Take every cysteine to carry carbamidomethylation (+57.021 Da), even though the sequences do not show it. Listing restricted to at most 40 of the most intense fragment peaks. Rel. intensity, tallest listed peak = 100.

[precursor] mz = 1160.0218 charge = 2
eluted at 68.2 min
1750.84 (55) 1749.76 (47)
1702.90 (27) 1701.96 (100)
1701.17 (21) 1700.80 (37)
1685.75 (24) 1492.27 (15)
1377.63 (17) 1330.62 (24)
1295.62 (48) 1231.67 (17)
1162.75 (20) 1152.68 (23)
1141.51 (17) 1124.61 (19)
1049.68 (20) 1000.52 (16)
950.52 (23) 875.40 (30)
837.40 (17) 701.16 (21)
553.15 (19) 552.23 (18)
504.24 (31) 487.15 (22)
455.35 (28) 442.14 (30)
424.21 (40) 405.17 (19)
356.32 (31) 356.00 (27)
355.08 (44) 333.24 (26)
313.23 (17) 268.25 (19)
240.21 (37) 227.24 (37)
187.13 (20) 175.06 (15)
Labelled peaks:
333.24 → y3 +SVK
837.40 → y7
950.52 → y8 +L
1049.68 → y9 +V
1295.62 → y11 +MD
1749.76 → y15
875.40 → y15++
240.21 → b2 +(pyro)-QQ
355.08 → b3 +D
442.14 → b4 +S
1377.63 → y12-NH3
424.21 → b4-H2O
552.23 → b5-H2O
553.15 → b5-NH3
1750.84 → y15 iso1
Rank 1: (pyro)-QQDSQPEEVMDVLEM(ox)VESVK
Certainty: 90%
Next best: none close
PTMs: cyclisation to pyroglutamate on the N-terminus and oxidation on M15
Elemental formula: C96H155N23O39S2
Theoretical neutral mass: 2318.0294 Da
Intensity explained: 42%
Bonds covered: 9 of 19
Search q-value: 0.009
Source protein: Pinin (Pnn, O35691)
Residues: 377-396
Neutral mass: 2318.029 Da

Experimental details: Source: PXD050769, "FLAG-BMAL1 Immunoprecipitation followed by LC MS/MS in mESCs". The sample is from Mus musculus. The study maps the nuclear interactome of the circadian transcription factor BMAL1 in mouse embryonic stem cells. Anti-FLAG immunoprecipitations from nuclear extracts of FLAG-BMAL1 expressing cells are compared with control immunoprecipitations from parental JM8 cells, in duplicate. Conditions of this sample: strain: embryonic stem cells; material: nuclear extract; genotype: FLAG-BMAL1 expressing; treatment: anti-FLAG immunoprecipitation; extract: anti-FLAG pull-down, on-bead tryptic digest. The digest was prepared with trypsin. Instrument: LTQ Orbitrap, HCD. MS2 resolution: low (0.5 m/z tolerance).